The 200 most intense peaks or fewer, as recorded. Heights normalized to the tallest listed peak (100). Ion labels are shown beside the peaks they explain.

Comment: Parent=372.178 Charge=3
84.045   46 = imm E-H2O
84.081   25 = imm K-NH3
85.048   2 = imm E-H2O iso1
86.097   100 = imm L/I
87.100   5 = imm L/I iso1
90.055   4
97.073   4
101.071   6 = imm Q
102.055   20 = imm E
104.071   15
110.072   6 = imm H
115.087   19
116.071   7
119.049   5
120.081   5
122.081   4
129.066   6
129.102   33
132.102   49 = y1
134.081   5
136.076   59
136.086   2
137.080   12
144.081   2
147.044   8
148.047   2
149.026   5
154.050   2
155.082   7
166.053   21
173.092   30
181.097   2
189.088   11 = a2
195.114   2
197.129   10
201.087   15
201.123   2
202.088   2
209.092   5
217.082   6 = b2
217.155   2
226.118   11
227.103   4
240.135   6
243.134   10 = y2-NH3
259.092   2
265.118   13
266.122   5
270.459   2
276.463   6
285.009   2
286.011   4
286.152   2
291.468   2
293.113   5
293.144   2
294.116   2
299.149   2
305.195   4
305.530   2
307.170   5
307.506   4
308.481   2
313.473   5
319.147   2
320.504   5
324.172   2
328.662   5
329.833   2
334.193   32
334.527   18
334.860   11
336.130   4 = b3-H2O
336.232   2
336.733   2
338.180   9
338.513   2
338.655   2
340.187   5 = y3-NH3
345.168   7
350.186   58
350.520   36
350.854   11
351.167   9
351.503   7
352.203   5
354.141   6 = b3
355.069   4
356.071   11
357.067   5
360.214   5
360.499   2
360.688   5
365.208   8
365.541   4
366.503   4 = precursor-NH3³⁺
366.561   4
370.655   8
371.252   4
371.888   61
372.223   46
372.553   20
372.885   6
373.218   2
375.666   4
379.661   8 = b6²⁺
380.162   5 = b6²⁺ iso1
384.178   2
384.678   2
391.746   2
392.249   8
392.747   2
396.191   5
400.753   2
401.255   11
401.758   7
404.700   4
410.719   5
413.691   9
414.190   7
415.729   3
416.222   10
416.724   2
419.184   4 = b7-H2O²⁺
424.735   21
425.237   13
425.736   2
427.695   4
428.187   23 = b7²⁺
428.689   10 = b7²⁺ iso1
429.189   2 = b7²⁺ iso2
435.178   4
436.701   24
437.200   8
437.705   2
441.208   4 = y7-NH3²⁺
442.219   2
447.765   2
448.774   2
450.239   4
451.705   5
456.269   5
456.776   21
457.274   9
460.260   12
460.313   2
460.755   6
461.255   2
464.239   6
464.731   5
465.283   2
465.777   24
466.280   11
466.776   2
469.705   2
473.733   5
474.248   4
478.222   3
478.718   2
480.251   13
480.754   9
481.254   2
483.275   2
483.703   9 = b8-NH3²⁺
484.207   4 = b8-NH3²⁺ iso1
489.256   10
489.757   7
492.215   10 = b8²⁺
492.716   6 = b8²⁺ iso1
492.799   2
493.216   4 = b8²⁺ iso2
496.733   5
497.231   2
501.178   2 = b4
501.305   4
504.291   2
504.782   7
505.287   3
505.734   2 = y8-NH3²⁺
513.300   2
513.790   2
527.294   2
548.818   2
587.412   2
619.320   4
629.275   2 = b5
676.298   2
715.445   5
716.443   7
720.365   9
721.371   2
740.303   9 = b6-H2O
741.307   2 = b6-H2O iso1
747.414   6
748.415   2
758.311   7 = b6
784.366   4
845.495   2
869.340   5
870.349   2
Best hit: SEHM[Oxidation]KEPQL
Reliability: 0.99
Calculated mass: 1113.5125 Da; Share of listed intensity explained: 25%; Bond coverage: 7 of 8; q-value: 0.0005; Precursor neutral mass: 1113.512 Da; Order not shown by the fragments: S1-E2

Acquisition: Species of origin: Homo sapiens. These peptides were analyzed without prior protease digestion. Acquisition: HCD on Q Exactive.